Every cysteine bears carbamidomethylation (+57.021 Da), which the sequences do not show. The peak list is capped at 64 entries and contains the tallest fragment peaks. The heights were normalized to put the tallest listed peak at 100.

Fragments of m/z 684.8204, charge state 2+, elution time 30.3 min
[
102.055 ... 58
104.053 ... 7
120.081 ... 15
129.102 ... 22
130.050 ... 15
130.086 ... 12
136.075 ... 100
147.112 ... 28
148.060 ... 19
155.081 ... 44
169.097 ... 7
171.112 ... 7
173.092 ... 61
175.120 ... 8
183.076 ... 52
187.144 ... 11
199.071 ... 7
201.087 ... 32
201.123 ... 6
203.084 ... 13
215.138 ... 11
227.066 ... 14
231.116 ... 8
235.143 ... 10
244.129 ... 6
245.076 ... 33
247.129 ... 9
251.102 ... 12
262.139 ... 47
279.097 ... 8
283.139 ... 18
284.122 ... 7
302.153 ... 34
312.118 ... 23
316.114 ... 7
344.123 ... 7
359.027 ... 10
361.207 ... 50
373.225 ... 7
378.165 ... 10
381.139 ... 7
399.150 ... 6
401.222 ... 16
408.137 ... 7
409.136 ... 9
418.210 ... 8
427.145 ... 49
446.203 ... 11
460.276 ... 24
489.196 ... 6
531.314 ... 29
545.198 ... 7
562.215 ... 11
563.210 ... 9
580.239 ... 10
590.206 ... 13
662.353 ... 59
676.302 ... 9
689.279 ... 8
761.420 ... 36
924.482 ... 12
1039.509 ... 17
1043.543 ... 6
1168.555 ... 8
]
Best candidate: EAEDYVMAVVDK
ID confidence: high, 99%
Calculated mass: 1367.6279 Da
Mass error: -1.2 ppm
Intensity explained: 76%
Measured neutral mass: 1367.626 Da
Ions assigned: y1 at 147.11; y2 at 262.14; y3 at 361.21; y4 at 460.28; y5 at 531.31; y6 at 662.35; y7 at 761.42; y8 at 924.48; y9 at 1039.51; y10 at 1168.56; b2 at 201.09; y1-H2O at 129.10; y1-NH3 at 130.09; y2-H2O at 244.13; b2-H2O at 183.08; b3-H2O at 312.12; b4-H2O at 427.15; b5-H2O at 590.21; b6-H2O at 689.28; a1 at 102.06; a2 at 173.09; parent-NH3++ at 676.30; int. AV at 171.11; int. MA at 203.08; int. ED-H2O at 227.07; int. VM at 231.12; int. ED at 245.08; int. DY-CO at 251.10; int. DY at 279.10; int. VMA at 302.15; int. AED at 316.11; int. DYV at 378.17; int. VMAV at 401.22; int. EDY at 408.14; imm(M) at 104.05; imm(Y) at 136.08

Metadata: Derived from Homo sapiens. Experimental condition: run type: fraction series; material: post-mortem brain tissue; clinical group: dementia; fraction: ERLIC fraction 13. Acquired with HCD fragmentation.